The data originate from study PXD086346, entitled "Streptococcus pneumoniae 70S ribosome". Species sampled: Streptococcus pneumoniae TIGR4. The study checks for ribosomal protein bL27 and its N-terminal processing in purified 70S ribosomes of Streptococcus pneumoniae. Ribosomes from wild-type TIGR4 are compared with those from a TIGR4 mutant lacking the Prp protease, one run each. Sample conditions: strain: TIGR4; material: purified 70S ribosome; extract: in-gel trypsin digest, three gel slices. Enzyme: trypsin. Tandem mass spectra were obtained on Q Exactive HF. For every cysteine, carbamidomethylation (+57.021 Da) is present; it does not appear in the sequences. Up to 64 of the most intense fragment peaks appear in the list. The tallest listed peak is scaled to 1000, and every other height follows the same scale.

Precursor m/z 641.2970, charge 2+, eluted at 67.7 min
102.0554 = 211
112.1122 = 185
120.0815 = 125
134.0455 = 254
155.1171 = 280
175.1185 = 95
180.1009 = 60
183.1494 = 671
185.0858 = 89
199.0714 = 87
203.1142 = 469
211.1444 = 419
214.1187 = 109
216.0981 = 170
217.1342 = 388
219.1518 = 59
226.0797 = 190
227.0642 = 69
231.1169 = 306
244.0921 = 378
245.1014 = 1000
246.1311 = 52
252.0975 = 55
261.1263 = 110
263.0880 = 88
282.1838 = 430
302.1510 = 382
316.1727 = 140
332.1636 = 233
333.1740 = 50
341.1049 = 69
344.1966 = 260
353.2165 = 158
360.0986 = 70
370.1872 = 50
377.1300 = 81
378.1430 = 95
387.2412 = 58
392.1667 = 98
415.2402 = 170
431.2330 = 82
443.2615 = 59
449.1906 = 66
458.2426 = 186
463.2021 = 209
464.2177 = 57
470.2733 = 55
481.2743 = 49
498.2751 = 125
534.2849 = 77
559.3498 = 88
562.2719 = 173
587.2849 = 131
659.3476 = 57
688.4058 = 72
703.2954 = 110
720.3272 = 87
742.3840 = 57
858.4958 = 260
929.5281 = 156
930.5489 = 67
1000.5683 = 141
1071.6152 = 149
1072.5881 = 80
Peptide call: VMALM(ox)PFVNED (secure)
Mods: oxidation on M5
Theoretical neutral mass: 1280.5781 Da
Error: +1.1 ppm
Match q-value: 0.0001
Source protein: Small ribosomal subunit protein bS18 (rpsR, P66472)
Protein positions: 69-79
Protein's organism: Streptococcus pneumoniae
Annotation: b3 (302.1510), b2 (231.1169), y1 (134.0455), E immonium (102.0554), b5 (562.2719), b4 (415.2402), b5-64 (498.2751), F immonium (120.0815), y6-17 (703.2954), y2 (263.0880), y6 (720.3272), y3 (377.1300), y3-17 (360.0986), a4 (387.2412)